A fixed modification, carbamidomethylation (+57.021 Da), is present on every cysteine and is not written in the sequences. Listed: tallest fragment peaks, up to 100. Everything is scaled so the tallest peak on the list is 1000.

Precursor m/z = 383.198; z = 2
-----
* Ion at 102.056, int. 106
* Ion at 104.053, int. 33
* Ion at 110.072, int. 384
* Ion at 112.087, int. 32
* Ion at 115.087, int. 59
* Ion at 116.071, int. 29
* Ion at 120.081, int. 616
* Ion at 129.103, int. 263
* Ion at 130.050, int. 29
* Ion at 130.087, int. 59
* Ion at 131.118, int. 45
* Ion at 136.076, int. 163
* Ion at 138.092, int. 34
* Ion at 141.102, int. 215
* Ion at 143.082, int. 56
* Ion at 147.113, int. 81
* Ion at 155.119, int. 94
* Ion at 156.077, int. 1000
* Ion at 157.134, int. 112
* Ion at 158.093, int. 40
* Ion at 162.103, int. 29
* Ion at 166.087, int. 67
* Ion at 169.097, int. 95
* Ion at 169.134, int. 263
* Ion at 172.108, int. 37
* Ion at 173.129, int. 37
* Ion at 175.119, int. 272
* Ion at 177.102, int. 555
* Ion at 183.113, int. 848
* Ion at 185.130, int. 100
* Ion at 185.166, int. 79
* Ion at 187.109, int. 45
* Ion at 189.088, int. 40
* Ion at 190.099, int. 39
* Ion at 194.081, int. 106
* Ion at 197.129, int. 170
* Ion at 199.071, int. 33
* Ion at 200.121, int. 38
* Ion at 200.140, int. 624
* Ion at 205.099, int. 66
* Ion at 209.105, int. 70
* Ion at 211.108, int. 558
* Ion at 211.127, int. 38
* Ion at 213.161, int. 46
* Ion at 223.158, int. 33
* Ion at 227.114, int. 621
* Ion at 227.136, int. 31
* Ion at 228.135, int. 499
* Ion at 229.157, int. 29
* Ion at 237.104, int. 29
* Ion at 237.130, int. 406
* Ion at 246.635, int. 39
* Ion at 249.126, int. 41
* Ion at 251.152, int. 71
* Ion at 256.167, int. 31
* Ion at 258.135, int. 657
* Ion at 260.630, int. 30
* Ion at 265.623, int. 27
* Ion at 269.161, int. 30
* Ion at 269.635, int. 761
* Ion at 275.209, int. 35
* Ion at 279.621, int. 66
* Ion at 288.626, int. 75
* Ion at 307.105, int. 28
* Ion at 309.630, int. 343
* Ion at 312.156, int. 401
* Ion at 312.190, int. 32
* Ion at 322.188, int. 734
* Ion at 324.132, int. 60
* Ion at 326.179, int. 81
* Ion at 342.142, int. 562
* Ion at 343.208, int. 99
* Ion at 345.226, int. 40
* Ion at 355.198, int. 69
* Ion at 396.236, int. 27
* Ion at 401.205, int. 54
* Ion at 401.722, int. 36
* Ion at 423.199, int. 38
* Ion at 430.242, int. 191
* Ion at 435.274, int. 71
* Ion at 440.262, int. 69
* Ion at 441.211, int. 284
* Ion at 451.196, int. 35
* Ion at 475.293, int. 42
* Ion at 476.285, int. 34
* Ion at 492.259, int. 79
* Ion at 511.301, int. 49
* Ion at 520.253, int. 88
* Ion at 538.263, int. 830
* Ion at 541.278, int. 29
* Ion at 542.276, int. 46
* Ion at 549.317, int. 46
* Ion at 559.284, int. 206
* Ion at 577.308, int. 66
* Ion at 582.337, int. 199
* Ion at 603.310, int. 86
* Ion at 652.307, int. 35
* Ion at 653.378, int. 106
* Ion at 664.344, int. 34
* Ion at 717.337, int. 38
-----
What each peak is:
* 110.072 = immonium H
* 156.077 = y1
* 200.140 = a2
* 209.105 = y2-18
* 211.108 = b2-17
* 227.114 = y2
* 228.135 = b2
* 260.630 = y5-18^2+
* 269.635 = y5^2+
* 312.156 = int(PVD)
* 324.132 = y3-18
* 342.142 = y3
* 423.199 = y4-18
* 441.211 = y4
* 520.253 = y5-18
* 538.263 = y5
* 652.307 = y6
Ranking:
- LNPVDAH (confidence 99%)
Formula: C33H52N10O11
Calculated mass: 764.3817 Da
Cleavages seen: 6 of 6
Species: Marchantia polymorpha
Measured neutral mass: 764.381 Da

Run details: In terms of species, the sample is from Marchantia polymorpha. Proteins were subjected to digestion with trypsin. Instrument: Q Exactive (fragmentation by HCD).